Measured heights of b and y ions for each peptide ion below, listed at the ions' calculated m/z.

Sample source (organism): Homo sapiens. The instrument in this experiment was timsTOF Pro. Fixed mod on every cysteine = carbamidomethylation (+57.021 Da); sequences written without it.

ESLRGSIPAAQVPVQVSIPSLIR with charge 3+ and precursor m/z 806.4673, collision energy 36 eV
- 456.251 : 277 = b9^2
- 491.769 : 352 = b10^2
- 555.799 : 741 = b11^2
- 585.372 : 441 = y5
- 604.872 : 999 = y11^2
- 605.333 : 520 = b12^2
- 653.859 : 385 = b13^2
- 654.406 : 328 = y12^2
- 698.456 : 183 = y6
- 743.405 : 328 = b7
- 785.488 : 413 = y7
- 816.957 : 370 = b16^2
- 884.556 : 272 = y8
- 911.495 : 178 = b9
- 917.015 : 394 = b18^2
- 982.532 : 117 = b10
- 1012.615 : 155 = y9
- 1110.590 : 249 = b11
- 1208.736 : 277 = y11
- 1209.659 : 281 = b12
- 1405.780 : 145 = b14

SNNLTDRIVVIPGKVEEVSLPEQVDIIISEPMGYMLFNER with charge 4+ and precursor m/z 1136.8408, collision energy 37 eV
- 418.204 : 643 = y3
- 565.273 : 999 = y4
- 793.871 : 808 = y13^2
- 906.955 : 730 = y15^2
- 1225.690 : 565 = b11
- 1257.575 : 608 = y10

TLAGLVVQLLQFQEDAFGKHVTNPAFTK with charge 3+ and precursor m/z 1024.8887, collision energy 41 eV
- 343.198 : 303 = b4
- 439.243 : 731 = y8^2
- 456.282 : 434 = b5
- 555.350 : 999 = b6
- 563.319 : 223 = y5
- 600.330 : 440 = y11^2
- 654.419 : 377 = b7
- 677.362 : 251 = y6
- 709.383 : 679 = y13^2
- 778.409 : 371 = y7
- 782.477 : 525 = b8
- 895.447 : 434 = y16^2
- 895.561 : 51 = b9
- 968.981 : 651 = y17^2
- 1008.645 : 137 = b10
- 1033.010 : 474 = y18^2
- 1089.553 : 217 = y19^2
- 1136.704 : 314 = b11
- 1146.095 : 554 = y20^2
- 1148.128 : 377 = b21^2
- 1210.124 : 605 = y21^2
- 1259.658 : 525 = y22^2
- 1309.192 : 331 = y23^2
- 1429.764 : 480 = y26^2